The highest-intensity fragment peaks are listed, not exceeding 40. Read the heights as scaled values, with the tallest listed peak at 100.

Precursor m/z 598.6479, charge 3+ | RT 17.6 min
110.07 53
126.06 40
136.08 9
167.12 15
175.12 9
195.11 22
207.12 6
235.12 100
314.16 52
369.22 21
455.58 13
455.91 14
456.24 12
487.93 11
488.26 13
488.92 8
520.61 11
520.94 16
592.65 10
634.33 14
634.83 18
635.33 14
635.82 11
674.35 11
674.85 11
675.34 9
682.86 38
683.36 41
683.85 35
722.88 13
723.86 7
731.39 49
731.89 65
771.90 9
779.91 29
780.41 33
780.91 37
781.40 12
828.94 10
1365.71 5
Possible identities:
1) HPPPPPFQNQ[Deamidated]QRPPR: 25%
2) HPPPPPFQ[Deamidated]NQQRPPR: 25%
3) HPPPPPFQNQQ[Deamidated]RPPR: 25%
4) HPPPPPFQN[Deamidated]QQRPPR: 15%
Taxon: Homo sapiens
Assignments (top candidate):
110.07 53 Imm-H
126.06 40 none
136.08 9 none
167.12 15 int(PP-CO)
175.12 9 y1
195.11 22 int(PP)
207.12 6 a2
235.12 100 b2
314.16 52 b3-H2O
369.22 21 y3
455.58 13 none
455.91 14 none
456.24 12 none
487.93 11 none
488.26 13 y12^3
488.92 8 none
520.61 11 y13^3
520.94 16 y13^3+i
592.65 10 prec-H2O^3
634.33 14 none
634.83 18 y10^2
635.33 14 none
635.82 11 none
674.35 11 none
674.85 11 y11-NH3^2
675.34 9 none
682.86 38 none
683.36 41 y11^2
683.85 35 none
722.88 13 none
723.86 7 none
731.39 49 none
731.89 65 y12^2
771.90 9 y13-NH3^2
779.91 29 none
780.41 33 y13^2
780.91 37 y13^2+i
781.40 12 none
828.94 10 y14^2
1365.71 5 y11

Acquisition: The sample was prepared from Homo sapiens. Sample details: material: sputum. Protease used: trypsin. Instrument = Q Exactive HF.